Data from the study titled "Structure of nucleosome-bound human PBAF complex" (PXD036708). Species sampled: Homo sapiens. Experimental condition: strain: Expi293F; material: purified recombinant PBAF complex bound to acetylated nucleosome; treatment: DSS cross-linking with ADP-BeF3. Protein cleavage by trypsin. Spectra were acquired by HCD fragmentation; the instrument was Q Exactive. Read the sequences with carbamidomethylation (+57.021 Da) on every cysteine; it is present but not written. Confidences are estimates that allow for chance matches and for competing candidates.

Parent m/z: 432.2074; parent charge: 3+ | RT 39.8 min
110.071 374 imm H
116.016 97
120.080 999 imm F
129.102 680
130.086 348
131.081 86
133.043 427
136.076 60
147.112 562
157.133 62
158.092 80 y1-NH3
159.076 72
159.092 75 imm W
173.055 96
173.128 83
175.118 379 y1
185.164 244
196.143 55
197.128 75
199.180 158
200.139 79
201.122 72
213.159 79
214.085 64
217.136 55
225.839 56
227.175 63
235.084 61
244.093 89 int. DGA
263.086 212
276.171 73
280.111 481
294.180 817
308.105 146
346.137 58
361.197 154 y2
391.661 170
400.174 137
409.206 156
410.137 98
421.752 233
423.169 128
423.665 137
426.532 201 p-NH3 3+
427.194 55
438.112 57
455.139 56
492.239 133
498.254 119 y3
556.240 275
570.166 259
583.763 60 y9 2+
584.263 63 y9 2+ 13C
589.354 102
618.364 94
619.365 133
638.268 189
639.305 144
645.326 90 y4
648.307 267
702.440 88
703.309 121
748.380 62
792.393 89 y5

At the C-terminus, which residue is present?
R = arginine.

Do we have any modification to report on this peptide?
No modification to report.

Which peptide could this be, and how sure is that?
KDGAMFFHWR [confident]

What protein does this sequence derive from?
DNA methyltransferase 1-associated protein 1 (DMAP1, Q9NPF5), residues 106 to 115.